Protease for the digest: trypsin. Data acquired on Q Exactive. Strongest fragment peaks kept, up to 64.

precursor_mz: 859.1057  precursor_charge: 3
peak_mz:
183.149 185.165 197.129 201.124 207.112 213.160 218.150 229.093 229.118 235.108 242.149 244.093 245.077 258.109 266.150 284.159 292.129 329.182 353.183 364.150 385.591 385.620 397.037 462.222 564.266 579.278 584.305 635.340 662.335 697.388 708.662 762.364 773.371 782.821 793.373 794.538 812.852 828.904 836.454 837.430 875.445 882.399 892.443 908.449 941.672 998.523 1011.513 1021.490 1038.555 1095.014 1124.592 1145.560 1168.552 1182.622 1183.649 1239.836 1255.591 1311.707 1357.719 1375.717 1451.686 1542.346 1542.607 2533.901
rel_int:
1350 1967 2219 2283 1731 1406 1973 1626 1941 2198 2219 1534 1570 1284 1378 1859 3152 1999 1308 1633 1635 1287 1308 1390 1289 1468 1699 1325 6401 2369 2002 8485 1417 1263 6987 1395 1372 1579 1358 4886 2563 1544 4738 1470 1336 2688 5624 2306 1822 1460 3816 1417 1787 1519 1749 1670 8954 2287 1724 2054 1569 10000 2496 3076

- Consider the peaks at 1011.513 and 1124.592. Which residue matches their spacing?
  They sit 113.079 apart, and that matches leucine or isoleucine (L/I) (residue mass 113.084).

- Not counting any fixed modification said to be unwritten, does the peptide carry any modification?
  No, none to report.

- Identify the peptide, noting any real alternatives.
  #1 IVNEQIQADLPVSFEVMSLDEAK [99%]

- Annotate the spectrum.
  218.150: y2; 462.222: y4; 662.335: y6; 793.373: y7; 892.443: y8; 1021.490: y9; 1168.552: y10; 1255.591: y11; 1451.686: y13; 213.160: b2; 584.305: b5; 697.388: b6; 1011.513: b9; 1124.592: b10; 201.124: y2-NH3; 329.182: y3-H2O; 185.165: a2; 266.150: internal-PVS-H2O; 284.159: internal-PVS; 364.150: internal-SFE